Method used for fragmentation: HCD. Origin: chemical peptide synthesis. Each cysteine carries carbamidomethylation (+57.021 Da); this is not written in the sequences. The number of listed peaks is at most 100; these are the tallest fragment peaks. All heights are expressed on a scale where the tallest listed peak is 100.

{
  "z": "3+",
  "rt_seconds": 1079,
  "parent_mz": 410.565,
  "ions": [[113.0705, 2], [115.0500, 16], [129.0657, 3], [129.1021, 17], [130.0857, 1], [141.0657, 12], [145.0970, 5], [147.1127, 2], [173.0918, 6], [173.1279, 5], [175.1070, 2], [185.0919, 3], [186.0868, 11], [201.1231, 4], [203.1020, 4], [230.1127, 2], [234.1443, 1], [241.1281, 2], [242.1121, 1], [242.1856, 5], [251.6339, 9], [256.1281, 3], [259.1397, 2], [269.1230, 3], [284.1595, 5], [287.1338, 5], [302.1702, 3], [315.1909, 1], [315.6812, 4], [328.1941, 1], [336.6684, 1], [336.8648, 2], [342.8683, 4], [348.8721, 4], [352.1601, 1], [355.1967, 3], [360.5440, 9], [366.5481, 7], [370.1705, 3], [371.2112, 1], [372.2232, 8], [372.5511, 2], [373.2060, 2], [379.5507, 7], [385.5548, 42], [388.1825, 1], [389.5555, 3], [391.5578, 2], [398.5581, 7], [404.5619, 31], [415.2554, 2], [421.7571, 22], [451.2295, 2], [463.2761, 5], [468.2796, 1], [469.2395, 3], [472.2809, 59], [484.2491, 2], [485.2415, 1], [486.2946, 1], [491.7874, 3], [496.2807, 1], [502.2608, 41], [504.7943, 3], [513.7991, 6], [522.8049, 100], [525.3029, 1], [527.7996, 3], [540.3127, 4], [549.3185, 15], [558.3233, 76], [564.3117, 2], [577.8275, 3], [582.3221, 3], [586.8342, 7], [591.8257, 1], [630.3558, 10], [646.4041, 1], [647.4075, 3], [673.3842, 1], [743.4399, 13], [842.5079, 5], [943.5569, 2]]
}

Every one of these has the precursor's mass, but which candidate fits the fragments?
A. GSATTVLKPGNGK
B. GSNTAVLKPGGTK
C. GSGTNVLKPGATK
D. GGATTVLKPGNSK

Candidate D, GGATTVLKPGNSK. Matches among the b and y ions: 3 for A, 3 for B, 2 for C and 19 for D.

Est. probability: 99%
Fragment ions: 115.0500 b2, 129.0657 int. GA, 129.1021 y1-H2O, 130.0857 y1-NH3, 145.0970 int. AT-CO, 147.1127 y1, 173.0918 int. AT, 173.1279 int. TV-CO, 175.1070 int. TT-CO, 185.0919 int. TT-H2O, 186.0868 b3, 201.1231 int. TV, 203.1020 int. TT, 230.1127 int. GAT, 234.1443 y2, 242.1856 int. LK, 251.6339 y5++, 259.1397 a4, 269.1230 b4-H2O, 284.1595 int. TTV-H2O, 287.1338 b4, 302.1702 int. TTV, 315.6812 y6++, 348.8721 y10+++, 370.1705 b5-H2O, 372.2232 y7++, 372.5511 y11+++, 373.2060 int. ATTV, 388.1825 b5, 391.5578 y12+++, 404.5619 precursor-H2O+++, 415.2554 int. TTVL, 421.7571 y8++, 463.2761 y9-H2O++, 469.2395 b6-H2O, 472.2809 y9++, 484.2491 y5-H2O, 502.2608 y5, 513.7991 y10-H2O++, 522.8049 y10++, 549.3185 y11-H2O++, 558.3233 y11++, 577.8275 y12-H2O++, 582.3221 b7-H2O, 586.8342 y12++, 630.3558 y6, 743.4399 y7, 842.5079 y8, 943.5569 y9